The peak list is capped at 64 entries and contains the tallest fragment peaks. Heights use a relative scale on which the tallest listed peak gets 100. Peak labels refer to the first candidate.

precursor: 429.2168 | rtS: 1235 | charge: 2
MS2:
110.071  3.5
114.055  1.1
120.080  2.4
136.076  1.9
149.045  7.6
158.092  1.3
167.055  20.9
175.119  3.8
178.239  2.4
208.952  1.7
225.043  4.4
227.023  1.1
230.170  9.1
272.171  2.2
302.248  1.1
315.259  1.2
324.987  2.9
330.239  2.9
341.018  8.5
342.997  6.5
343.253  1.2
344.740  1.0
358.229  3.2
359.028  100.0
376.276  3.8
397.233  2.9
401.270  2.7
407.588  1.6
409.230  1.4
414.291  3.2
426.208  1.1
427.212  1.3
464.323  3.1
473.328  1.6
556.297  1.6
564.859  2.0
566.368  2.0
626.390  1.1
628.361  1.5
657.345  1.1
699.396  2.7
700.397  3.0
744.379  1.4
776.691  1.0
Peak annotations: 175.12 is y1 +R; 272.17 is y2 +P; 409.23 is y3 +H; 556.30 is y4 +F; 657.35 is y5 +T; 744.38 is y6 +S; 114.06 is b1 +[+42.0106]-A; 158.09 is y1-NH3; 110.07 is H immonium; 120.08 is F immonium
Sequences that fit:
#1 [+42.0106]-ASTFHPR: 90%
Modifications: acetylation on the N-terminus
Theoretical neutral mass: 856.4192 Da
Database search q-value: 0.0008
Source protein: PDZ domain-containing protein (PDZK1, A0ABI7ZKX1)
Observed mass: 856.419 Da

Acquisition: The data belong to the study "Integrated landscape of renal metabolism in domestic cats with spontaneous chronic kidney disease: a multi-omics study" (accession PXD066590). In terms of species, the sample is from Felis catus. The sample: material: kidney medulla. Digested with trypsin. Instrument used: Orbitrap Fusion Lumos.